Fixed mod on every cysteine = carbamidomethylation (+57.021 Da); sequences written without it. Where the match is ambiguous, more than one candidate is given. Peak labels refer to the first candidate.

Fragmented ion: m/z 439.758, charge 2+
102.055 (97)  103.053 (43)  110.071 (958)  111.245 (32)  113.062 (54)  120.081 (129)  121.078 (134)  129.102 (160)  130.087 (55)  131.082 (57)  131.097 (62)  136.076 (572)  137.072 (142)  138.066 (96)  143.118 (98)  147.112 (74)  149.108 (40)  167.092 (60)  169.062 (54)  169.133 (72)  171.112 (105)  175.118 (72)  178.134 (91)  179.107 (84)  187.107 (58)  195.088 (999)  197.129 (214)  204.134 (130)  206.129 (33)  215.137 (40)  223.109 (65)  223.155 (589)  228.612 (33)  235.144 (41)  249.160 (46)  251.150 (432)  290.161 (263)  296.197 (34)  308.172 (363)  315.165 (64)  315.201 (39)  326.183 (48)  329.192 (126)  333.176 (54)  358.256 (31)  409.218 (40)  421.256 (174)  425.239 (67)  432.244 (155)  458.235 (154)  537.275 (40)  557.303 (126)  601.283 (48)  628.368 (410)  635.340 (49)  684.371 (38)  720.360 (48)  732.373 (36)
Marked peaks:
mz,ion
147.112,y1
204.134,y2
333.176,y3
432.244,y4
628.368,y6
251.150,b2
129.102,y1-H2O
130.087,y1-NH3
187.107,y2-NH3
315.165,y3-H2O
215.137,b4-H2O(2+)
329.192,b6-H2O(2+)
223.155,a2
296.197,PVV internal
425.239,PVVE internal
102.055,imm E
110.071,imm H
Likeliest peptide: HIPVVEGK - 0.99
Modifications: none
Calculated mass: 877.5022 Da
Explained intensity: 42%
Bond coverage: 5 of 7

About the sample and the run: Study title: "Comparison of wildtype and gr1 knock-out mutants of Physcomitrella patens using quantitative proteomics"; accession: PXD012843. The sample comes from Physcomitrium patens. 15N metabolic labelling of protonema, mill homogenisation, SDS extraction, FASP tryptic digestion; nanoLC C18 50 cm gradient on Q Exactive Plus, positive mode, top-12 HCD data-dependent acquisition. Sample details: material: protonema; treatment: low light; mixed genotypes: wild type background (plastid roGFP2 sensor line) and gr1 knockout. Protease: trypsin. Peptide fragmentation: HCD.